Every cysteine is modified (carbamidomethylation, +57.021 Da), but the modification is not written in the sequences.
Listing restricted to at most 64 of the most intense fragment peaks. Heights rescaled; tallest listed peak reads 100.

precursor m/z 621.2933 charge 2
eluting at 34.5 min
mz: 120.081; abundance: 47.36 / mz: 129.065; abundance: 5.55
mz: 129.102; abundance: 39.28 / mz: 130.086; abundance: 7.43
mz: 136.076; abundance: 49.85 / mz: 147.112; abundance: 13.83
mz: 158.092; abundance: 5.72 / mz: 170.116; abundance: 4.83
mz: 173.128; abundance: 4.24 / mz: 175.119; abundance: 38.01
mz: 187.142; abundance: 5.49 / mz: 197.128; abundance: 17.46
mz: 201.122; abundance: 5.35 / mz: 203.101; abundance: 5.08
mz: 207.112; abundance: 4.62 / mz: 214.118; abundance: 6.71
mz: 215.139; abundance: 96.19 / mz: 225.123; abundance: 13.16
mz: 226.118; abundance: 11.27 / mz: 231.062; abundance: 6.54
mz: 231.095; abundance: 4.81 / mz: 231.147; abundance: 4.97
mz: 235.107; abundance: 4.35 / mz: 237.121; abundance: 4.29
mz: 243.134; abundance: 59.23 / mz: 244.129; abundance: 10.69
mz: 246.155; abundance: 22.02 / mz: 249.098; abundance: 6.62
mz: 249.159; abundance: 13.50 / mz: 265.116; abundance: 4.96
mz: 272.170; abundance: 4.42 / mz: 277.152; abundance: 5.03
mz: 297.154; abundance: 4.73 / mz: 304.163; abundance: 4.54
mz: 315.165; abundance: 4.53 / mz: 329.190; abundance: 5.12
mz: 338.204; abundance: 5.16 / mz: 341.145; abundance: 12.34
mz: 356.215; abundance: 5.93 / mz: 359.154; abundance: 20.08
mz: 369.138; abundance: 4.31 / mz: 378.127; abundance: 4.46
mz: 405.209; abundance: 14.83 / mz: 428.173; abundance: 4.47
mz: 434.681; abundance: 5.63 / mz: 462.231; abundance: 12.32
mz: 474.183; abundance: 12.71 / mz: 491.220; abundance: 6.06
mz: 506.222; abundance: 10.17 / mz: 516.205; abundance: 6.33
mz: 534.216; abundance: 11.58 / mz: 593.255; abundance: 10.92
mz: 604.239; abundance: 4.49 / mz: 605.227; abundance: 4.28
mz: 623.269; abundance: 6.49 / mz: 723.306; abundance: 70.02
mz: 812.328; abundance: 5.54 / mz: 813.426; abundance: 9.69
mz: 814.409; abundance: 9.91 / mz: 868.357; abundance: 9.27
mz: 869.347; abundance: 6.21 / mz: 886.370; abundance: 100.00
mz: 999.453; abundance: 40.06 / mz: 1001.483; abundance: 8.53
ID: ELIYTCSEAR
How sure: almost certain
Mods: only the fixed ones
Elemental formula: C52H84N14O19S
Bond coverage: 6 of 9
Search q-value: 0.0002
Precursor neutral mass: 1240.572 Da
Order taken from the database: E1-L2, T5-C6, S7-E8
Ions assigned:
- 886.370: y7
- 215.139: a2
- 723.306: y6
- 243.134: b2
- 136.076: imm Y
- 999.453: y8
- 175.119: y1
- 246.155: y2
- 249.159: int. IY-28
- 225.123: b2-18
- 462.231: y4
- 868.357: y7-18
- 869.347: y7-17
- 491.220: y8-18^2
- 356.215: b3
- 158.092: y1-17
- 434.681: y7-18^2
- 338.204: b3-18
- 277.152: int. IY
- 265.116: int. YT
- 237.121: int. YT-28
- 605.227: y5-17

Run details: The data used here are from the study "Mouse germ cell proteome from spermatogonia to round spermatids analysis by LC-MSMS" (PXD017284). Species: Mus musculus. Conditions of this sample: material: male germ cells; time: round spermatids; fraction: fraction 1. enzyme=trypsin. Mass spectrometer Q Exactive HF, fragmentation HCD.